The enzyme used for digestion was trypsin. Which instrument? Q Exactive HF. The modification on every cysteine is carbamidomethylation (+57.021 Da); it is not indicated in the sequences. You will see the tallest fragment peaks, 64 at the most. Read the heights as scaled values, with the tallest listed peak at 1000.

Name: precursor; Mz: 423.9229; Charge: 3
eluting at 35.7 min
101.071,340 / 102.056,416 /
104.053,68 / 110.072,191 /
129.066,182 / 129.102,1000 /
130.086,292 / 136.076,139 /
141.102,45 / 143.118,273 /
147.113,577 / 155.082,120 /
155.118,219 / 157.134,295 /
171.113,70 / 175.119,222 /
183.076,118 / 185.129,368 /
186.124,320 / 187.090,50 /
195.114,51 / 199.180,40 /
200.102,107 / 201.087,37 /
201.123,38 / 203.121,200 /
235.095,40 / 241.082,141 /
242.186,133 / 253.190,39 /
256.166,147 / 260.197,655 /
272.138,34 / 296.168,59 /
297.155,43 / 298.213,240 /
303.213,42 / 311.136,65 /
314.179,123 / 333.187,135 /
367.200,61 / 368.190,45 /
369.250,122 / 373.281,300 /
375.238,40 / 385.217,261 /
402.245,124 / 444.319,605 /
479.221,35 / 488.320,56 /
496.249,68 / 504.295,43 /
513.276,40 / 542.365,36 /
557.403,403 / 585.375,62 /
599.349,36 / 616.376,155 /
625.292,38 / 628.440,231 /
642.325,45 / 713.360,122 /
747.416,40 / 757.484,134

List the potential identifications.
GKQAQEALAILK (0.99)

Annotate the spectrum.
147.113 is y1, 260.197 is y2, 373.281 is y3, 444.319 is y4, 557.403 is y5, 628.440 is y6, 757.484 is y7, 186.124 is b2, 314.179 is b3, 385.217 is b4, 513.276 is b5, 642.325 is b6, 713.360 is b7, 129.102 is y1-H2O, 130.086 is y1-NH3, 242.186 is y2-H2O, 296.168 is b3-H2O, 297.155 is b3-NH3, 368.190 is b4-NH3, 496.249 is b5-NH3, 625.292 is b6-NH3, 157.134 is int AL-CO, 183.076 is int EA-H2O, 185.129 is int AL, 200.102 is int QA, 201.087 is int EA, 256.166 is int ALA, 298.213 is int LAI, 369.250 is int ALAI, 101.071 is Imm-Q, 102.056 is Imm-E

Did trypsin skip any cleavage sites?
The peptide has 1, after K2.

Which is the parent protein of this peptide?
50S ribosomal protein L22 (rplV, A0ACD4B4S6, Microbacterium maritypicum), residues 27 to 38.

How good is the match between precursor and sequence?
The calculated m/z is 423.9224, so the error is +1.3 ppm.

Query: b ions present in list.
b2, b3, b4, b5, b6 and b7.